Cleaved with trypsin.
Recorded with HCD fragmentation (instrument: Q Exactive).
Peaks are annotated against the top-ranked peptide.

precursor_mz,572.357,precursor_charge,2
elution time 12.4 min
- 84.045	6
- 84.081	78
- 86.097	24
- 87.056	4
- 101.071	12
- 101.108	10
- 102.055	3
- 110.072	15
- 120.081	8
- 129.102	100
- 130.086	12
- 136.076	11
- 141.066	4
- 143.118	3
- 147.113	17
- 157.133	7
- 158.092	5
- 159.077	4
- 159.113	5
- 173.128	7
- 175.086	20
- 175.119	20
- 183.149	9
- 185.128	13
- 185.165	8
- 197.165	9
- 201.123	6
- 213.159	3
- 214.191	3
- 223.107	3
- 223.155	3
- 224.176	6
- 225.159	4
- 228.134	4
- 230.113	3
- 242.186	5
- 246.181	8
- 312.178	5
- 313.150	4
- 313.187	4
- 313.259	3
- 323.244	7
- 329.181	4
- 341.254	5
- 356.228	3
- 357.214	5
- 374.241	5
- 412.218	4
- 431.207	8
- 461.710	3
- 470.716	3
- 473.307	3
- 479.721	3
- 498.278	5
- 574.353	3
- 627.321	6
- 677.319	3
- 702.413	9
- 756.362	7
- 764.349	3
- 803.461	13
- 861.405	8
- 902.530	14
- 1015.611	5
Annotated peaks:
  129.102 y1-H2O
  84.081 imm(K-NH3)
  86.097 imm(L/I)
  147.113 y1
  902.530 y9
  803.461 y8
  130.086 y1-NH3
  101.071 imm(Q)
  101.108 a1
  702.413 y7
  246.181 y2
  323.244 b3-H2O
  84.045 imm(Q-NH3)
  224.176 b2-H2O
  1015.611 y10
  374.241 y3
  341.254 b3
  357.214 y3-NH3
  242.186 b2
  329.181 int TVQ
  225.159 b2-NH3
  230.113 int TGA
  473.307 y4
  356.228 y3-H2O
  574.353 y5
  313.259 a3
  214.191 a2
Assignment: KLVTGATVQVK
Probability correct: 99%
Monoisotopic mass: 1142.7023 Da | Backbone bonds with an ion: 9 of 10 | Neutral mass: 1142.699 Da